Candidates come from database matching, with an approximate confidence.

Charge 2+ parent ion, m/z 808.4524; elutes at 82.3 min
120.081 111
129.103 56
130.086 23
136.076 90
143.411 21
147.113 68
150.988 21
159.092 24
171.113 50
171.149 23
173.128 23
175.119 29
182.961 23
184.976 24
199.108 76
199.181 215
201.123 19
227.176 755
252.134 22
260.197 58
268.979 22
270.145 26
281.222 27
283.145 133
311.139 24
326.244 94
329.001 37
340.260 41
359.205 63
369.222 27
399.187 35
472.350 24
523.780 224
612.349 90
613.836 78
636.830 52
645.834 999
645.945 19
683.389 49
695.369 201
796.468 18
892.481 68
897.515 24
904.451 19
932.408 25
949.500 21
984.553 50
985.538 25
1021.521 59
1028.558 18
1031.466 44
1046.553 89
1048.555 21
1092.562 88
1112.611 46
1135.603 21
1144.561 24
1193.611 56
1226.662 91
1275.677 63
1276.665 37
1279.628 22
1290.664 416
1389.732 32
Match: LLVPTAEGM(+15.99)TDLVLK 0.99
Formula: C72H126N16O23S
Calculated monoisotopic mass: 1614.8902 Da
Precursor error: +0.0 ppm
Backbone bonds with an ion: 9 of 14
Species: Pristionchus pacificus
Neutral mass: 1614.890 Da
Peaks accounted for:
y12^2: 645.834
b2: 227.176
y12: 1290.664
a2: 199.181
y13^2: 695.369
b3: 326.244
y12-64: 1226.662
y10: 1092.562
y12-64^2: 613.836
internal PT: 199.108
y1: 147.113
y8: 892.481
y9: 1021.521
y2: 260.197
y11: 1193.611
y1-18: 129.103
y12-18^2: 636.830
internal PT-28: 171.113
internal PTAE: 399.187
y13: 1389.732
internal PTA: 270.145
y4: 472.350
b11: 1144.561
y1-17: 130.086
internal PTA-18: 252.134
y10-64: 1028.558

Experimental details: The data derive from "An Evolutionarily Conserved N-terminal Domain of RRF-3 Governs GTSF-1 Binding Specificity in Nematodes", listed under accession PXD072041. The study's record names Caenorhabditis briggsae and Pristionchus pacificus. The sample: material: whole animals (gravid adults); genotype: wild type; treatment: IgG control (rabbit IgG); time: adult; extract: immunoprecipitation. Peptides were generated by digestion with trypsin. The fragmentation method was HCD, and the measurements were made on Q Exactive Plus.